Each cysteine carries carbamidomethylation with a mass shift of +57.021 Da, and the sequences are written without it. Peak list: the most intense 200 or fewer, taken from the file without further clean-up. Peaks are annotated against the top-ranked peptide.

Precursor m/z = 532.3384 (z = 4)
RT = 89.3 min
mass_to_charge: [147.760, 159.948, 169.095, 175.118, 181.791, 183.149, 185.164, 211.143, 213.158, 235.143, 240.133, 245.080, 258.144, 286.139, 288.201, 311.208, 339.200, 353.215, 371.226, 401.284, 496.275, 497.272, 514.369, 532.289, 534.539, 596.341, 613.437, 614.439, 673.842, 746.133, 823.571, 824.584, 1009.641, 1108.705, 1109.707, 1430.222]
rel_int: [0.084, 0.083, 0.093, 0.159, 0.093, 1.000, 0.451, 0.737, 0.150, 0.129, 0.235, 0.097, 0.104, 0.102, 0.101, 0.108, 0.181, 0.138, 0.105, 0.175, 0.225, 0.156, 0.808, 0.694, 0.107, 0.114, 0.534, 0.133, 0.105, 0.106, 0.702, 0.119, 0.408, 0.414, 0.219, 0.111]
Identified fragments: 169.095 internal-PA, 175.118 y1, 183.149 internal-PI-CO, 185.164 a2, 211.143 internal-PI, 213.158 b2, 240.133 internal-PAA, 258.144 internal-VTG, 286.139 internal-VGE, 288.201 y2, 339.200 internal-VPAA, 353.215 b4-H2O, 371.226 b4, 401.284 y3, 496.275 internal-PIVGE, 514.369 y4, 613.437 y5, 614.439 y5 isotope, 823.571 y7, 1009.641 y9, 1108.705 y10, 1109.707 y10 isotope
Sequences that fit:
1. IVTGVPAAVPIVGEPLVLILR - high
PTMs: none
Calculated mass: 2125.3238 Da
Cleavages seen: 10 of 20
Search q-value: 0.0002
Protein match: Cytochrome b6 (petB, A0T0B8)
Stretches of unproven order: I1-V2, T3-G4, V5-I11, G13-E14, P15-L16

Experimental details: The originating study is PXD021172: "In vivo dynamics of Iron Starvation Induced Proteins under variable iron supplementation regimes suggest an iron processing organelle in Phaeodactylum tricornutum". The sample analysed here came from Phaeodactylum tricornutum. Recorded for this sample: material: cells. Digestion enzyme: trypsin. Recorded on Q Exactive Plus.